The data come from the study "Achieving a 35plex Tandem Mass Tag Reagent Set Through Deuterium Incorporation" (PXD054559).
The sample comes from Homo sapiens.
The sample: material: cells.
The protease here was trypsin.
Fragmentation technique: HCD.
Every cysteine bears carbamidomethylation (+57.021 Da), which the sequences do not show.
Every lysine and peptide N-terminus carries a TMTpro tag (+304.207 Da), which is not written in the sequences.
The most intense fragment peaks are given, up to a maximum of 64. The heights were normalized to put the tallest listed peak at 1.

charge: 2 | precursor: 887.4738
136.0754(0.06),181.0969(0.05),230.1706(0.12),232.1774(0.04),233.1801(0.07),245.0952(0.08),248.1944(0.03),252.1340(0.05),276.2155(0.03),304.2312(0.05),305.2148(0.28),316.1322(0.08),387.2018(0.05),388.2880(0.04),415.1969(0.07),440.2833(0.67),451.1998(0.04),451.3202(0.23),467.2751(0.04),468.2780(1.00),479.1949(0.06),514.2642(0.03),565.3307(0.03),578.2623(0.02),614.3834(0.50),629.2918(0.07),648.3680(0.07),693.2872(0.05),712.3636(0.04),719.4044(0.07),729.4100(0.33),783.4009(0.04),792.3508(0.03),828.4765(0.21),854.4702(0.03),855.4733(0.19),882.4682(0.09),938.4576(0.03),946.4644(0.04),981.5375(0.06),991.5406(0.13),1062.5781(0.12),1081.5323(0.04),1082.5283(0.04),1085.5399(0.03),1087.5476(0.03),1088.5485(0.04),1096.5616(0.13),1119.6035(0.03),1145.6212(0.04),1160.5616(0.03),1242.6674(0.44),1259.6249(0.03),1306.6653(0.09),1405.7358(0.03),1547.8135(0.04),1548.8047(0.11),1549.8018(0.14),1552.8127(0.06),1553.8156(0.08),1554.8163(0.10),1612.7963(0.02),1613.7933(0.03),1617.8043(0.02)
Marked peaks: y(1) +K (451.3202); y(2) +Y (614.3834); y(3) +D (729.4100); y(4) +V (828.4765); y(5) +Y (991.5406); y(6) +A (1062.5781); y(8) +PM[Oxidation] (1306.6653); b(1) +Y (468.2780); b(2) +P (565.3307); b(3) +M[Oxidation] (712.3636); b(4) +A (783.4009); b(5) +Y (946.4644); b(7) +VD (1160.5616); y(7)-CH4SO (1145.6212); y(8)-CH4SO (1242.6674); b(3)-CH4SO (648.3680); b(4)-CH4SO (719.4044); b(5)-CH4SO (882.4682); b(6)-CH4SO (981.5375); b(7)-CH4SO (1096.5616); b(8)-CH4SO (1259.6249); a(1) (440.2833); precursor-CH4SO++ (855.4733); internal PM[Oxidation] (245.0952); internal PM[Oxidation]A (316.1322); internal PM[Oxidation]AY (479.1949); internal PM[Oxidation]AYV (578.2623); internal PM[Oxidation]AYVD (693.2872); Imm-Y (136.0754); cleaved tag (305.2148)
Putative peptide: YPM[Oxidation]AYVDYK (almost certain, 99%)
Calculated monoisotopic mass: 1772.9304 Da; Error: +1.5 ppm; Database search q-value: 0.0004; Protein's organism: Homo sapiens; Precursor neutral mass: 1772.933 Da; Stretches of unproven order: none